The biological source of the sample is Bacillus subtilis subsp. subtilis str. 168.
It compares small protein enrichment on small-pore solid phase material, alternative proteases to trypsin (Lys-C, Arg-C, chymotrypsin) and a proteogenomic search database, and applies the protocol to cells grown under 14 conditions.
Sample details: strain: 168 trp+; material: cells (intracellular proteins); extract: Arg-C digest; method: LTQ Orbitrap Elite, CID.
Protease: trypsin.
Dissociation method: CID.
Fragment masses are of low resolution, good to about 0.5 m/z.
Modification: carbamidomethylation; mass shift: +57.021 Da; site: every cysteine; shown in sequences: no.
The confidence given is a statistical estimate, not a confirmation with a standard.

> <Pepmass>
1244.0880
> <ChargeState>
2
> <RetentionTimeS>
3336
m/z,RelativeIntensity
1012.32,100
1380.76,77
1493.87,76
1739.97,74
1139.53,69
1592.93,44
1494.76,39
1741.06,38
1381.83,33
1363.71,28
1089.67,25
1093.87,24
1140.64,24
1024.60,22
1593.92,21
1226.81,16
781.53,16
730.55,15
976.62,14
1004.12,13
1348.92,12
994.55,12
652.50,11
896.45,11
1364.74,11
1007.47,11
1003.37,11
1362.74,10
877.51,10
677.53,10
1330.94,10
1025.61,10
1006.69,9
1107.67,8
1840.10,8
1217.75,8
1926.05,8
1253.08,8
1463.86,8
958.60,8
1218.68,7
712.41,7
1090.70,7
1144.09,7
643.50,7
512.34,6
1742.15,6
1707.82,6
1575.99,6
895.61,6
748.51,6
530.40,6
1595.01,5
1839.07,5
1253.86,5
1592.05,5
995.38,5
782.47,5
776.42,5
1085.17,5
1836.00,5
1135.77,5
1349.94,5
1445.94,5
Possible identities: {"AETYPSVFVIQLDQDENSFER": "almost certain, 99%"}
Monoisotopic mass: 2486.1601 Da; Bond coverage: 13 of 20; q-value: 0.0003; Protein: Protein Veg (veg, P37466); Protein positions: 39-59; Taxon: Bacillus subtilis; Termini: one end was not made by the enzyme; Residues the ladder does not order: A1-T3, Q11-L12, N17-R21
Fragment assignments: 652.50 y5, 781.53 y6, 896.45 y7, 1024.60 y8, 1139.53 y9, 1380.76 y11, 1493.87 y12, 1592.93 y13, 1739.97 y14, 1839.07 y15, 1926.05 y16, 1012.32 y17++, 1093.87 y18++, 748.51 b7, 895.61 b8, 994.55 b9, 1107.67 b10, 1348.92 b12, 1463.86 b13, 1592.05 b14, 1836.00 b16, 1007.47 y8-NH3, 1362.74 y11-H2O, 1363.71 y11-NH3, 1575.99 y13-NH3, 1003.37 y17-H2O++, 730.55 b7-H2O, 877.51 b8-H2O, 976.62 b9-H2O, 1089.67 b10-H2O, 1217.75 b11-H2O, 1330.94 b12-H2O, 1445.94 b13-H2O, 782.47 y6 M+1, 995.38 b9 M+1, 1025.61 y8 M+1, 1090.70 b10-H2O M+1, 1140.64 y9 M+1, 1349.94 b12 M+1, 1364.74 y11-NH3 M+1, 1381.83 y11 M+1, 1494.76 y12 M+1, 1593.92 y13 M+1, 1741.06 y14 M+1